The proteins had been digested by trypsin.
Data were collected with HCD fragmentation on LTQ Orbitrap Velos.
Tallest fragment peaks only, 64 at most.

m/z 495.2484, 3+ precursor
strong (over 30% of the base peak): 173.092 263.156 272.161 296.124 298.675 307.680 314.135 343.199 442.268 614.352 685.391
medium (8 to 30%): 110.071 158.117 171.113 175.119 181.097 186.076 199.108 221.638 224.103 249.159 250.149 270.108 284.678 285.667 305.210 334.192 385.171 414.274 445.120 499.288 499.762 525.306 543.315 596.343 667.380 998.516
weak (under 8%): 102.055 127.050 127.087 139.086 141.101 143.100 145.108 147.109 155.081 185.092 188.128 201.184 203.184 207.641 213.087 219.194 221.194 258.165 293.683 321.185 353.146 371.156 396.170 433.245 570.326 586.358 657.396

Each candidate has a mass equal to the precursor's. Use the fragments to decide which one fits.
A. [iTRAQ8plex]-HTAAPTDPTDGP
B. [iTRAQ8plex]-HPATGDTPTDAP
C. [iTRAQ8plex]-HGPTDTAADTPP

Choice A ([iTRAQ8plex]-HTAAPTDPTDGP).

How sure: confident, 99%
Peak labels:
mz,ion
110.07,immonium H
155.08,y2-H2O
171.11,internal-PT-CO
173.09,y2
181.10,internal-PT-H2O
185.09,internal-DP-CO
199.11,internal-PT
213.09,internal-DP
221.64,b1 2+
263.16,b2-H2O 2+
270.11,y3-H2O
272.16,b2 2+
296.12,internal-PTD-H2O
298.68,b3-H2O 2+
305.21,cleaved tag
307.68,b3 2+
314.14,internal-PTD
334.19,b4-H2O 2+
343.20,b4 2+
371.16,y4-H2O
385.17,internal-APTD
414.27,a1
433.25,b6-H2O 2+
442.27,b1
499.76,b7 2+
525.31,b2-H2O
543.32,b2
586.36,a3
596.34,b3-H2O
614.35,b3
657.40,a4
667.38,b4-H2O
685.39,b4
998.52,b7